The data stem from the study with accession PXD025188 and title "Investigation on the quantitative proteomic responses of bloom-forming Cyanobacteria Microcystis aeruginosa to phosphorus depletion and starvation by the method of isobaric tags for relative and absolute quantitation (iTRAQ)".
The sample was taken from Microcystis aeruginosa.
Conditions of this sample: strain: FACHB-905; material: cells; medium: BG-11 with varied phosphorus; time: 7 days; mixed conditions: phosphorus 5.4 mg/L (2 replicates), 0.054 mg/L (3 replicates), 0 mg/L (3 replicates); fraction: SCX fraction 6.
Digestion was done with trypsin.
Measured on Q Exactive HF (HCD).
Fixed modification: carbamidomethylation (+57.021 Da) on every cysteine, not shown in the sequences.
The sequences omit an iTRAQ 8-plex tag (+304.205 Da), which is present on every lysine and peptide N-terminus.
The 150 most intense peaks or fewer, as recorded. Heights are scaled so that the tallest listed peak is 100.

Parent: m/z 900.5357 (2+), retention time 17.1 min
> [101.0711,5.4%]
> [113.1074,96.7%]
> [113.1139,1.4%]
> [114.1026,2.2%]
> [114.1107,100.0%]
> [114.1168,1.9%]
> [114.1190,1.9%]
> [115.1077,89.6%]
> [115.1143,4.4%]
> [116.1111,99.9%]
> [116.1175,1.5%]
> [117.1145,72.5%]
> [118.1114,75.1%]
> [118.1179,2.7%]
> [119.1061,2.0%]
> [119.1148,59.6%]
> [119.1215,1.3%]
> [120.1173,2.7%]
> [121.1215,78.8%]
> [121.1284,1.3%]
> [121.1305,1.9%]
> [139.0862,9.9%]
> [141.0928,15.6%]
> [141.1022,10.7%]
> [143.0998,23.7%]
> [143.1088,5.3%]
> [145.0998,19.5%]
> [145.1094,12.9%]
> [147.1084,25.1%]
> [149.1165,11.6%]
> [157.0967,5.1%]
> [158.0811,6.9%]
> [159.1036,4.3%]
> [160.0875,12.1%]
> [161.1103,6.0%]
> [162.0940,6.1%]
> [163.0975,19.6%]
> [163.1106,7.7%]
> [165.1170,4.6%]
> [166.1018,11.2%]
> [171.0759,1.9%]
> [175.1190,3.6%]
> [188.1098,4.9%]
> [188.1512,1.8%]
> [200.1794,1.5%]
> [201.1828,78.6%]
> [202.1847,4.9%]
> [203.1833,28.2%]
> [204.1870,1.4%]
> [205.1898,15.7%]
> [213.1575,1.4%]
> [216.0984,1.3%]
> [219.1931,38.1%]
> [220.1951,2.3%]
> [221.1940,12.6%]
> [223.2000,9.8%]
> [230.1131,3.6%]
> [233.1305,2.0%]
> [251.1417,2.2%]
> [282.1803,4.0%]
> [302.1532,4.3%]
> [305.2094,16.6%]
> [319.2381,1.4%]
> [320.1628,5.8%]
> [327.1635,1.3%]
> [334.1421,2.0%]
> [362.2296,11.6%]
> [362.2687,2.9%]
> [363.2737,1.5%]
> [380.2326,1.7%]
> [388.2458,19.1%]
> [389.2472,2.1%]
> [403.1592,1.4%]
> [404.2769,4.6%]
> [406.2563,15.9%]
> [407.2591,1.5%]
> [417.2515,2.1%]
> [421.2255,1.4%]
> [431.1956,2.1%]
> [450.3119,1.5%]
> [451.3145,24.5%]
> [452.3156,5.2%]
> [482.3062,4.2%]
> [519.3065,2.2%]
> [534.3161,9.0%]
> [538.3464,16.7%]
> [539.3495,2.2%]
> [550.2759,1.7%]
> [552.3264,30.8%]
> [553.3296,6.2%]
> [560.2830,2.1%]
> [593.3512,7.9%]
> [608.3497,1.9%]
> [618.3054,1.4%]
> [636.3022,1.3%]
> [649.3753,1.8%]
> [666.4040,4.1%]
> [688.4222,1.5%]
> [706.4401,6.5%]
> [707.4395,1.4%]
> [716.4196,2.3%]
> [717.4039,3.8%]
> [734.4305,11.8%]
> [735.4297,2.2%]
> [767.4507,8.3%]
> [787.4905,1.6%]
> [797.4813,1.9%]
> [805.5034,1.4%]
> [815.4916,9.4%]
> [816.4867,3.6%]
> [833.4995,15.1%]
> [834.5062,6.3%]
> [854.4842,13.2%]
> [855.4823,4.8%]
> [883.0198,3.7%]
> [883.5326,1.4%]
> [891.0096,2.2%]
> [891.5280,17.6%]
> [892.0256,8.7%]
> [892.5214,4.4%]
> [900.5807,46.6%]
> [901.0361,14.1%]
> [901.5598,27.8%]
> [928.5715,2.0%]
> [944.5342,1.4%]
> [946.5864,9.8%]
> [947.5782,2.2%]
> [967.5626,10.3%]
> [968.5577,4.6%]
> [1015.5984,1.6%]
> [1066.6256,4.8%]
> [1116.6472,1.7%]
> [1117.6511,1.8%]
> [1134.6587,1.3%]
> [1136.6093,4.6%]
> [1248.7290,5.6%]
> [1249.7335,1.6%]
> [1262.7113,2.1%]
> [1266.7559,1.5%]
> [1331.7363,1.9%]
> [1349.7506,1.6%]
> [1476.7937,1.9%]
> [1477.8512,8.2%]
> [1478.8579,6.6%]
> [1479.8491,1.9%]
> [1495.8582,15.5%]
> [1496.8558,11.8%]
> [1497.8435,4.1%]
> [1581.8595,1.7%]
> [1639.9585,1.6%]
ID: TQSLVISTQSK
Match probability: 0.99
Modifications: only the fixed ones
Chemical formula: C64[13C]14H138N20[15N]2O25
Monoisotopic mass: 1799.0614 Da
Matched intensity: 57%
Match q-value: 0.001
Species: Microcystis aeruginosa
Precursor neutral mass: 1799.057 Da
Order not shown by the fragments: S3-L4
Interpreted peaks: 101.0711 imm. Q, 113.1074 reporter, 113.1139 reporter, 114.1026 reporter, 114.1107 reporter, 114.1168 reporter, 114.1190 reporter, 115.1077 reporter, 115.1143 reporter, 116.1111 reporter, 116.1175 reporter, 117.1145 reporter, 118.1114 reporter, 118.1179 reporter, 119.1061 reporter, 119.1148 reporter, 119.1215 reporter, 120.1173 reporter, 121.1215 reporter, 305.2094 intact tag, 406.2563 b1+, 407.2591 b1+ iso1, 451.3145 y1+, 452.3156 y1+ iso1, 534.3161 b2+, 538.3464 y2+, 539.3495 y2+ iso1, 593.3512 a3+, 649.3753 y3-NH3+, 666.4040 y3+, 706.4401 a4+, 707.4395 a4+ iso1, 716.4196 b4-H2O+, 717.4039 b4-NH3+, 734.4305 b4+, 735.4297 b4+ iso1, 767.4507 y4+, 805.5034 a5+, 815.4916 b5-H2O+, 833.4995 b5+, 834.5062 b5+ iso1, 854.4842 y5+, 855.4823 y5+ iso1, 891.5280 prec-H2O++, 892.0256 prec-H2O++ iso1, 892.5214 prec-H2O++ iso2, 928.5715 b6-H2O+, 946.5864 b6+, 967.5626 y6+, 968.5577 y6+ iso1, 1015.5984 b7-H2O+, 1066.6256 y7+, 1116.6472 b8-H2O+, 1117.6511 b8-H2O+ iso1, 1134.6587 b8+, 1248.7290 y9-H2O+, 1249.7335 y9-H2O+ iso1, 1262.7113 b9+, 1266.7559 y9+, 1331.7363 b10-H2O+, 1349.7506 b10+